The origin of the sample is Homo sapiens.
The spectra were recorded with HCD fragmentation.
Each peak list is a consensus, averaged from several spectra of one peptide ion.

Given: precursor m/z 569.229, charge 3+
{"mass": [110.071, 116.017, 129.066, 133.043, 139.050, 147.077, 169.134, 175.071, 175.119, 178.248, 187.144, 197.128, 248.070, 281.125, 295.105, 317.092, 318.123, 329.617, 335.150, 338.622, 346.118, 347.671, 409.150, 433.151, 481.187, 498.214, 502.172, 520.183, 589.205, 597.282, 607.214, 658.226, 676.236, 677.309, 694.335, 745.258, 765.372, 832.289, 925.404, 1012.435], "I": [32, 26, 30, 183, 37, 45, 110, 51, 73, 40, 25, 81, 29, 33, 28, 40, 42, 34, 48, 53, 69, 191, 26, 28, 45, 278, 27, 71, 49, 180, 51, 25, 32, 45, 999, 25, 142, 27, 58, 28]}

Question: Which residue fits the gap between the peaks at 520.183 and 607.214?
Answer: Delta = 87.031; match: serine (S) (residue mass 87.032).

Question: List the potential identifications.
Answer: SSC(+57.02)GQSSSC(+57.02)APVYC(+57.02)R
How sure: confident

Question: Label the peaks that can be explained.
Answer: 133.043 -> immonium C(cam), 147.077 -> a_2, 169.134 -> int. PV-CO, 175.071 -> b_2, 175.119 -> y_1, 197.128 -> int. PV, 248.070 -> int. SC(+57.02), 317.092 -> b_3-H2O, 318.123 -> y_2-NH3, 335.150 -> y_2, 346.118 -> int. C(+57.02)GQ, 347.671 -> y_5²⁺, 433.151 -> int. SC(+57.02)GQ, 481.187 -> y_3-NH3, 498.214 -> y_3, 502.172 -> b_5-H2O, 520.183 -> b_5, 589.205 -> b_6-H2O, 597.282 -> y_4, 607.214 -> b_6, 676.236 -> b_7-H2O, 677.309 -> y_5-NH3, 694.335 -> y_5, 765.372 -> y_6, 925.404 -> y_7, 1012.435 -> y_8

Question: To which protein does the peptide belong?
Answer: Keratin-associated protein 9-3 (KRTAP9-3, Q9BYQ3), residues 88 to 102; number of other genes with the same peptide: 4.

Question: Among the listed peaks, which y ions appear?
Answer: y1, y2, y3, y4, y5, y6, y7 and y8.

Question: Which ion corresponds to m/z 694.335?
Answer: The peak at m/z 694.335 belongs to y_5, i.e. the last 5 residues (PVYCR), charge 1+.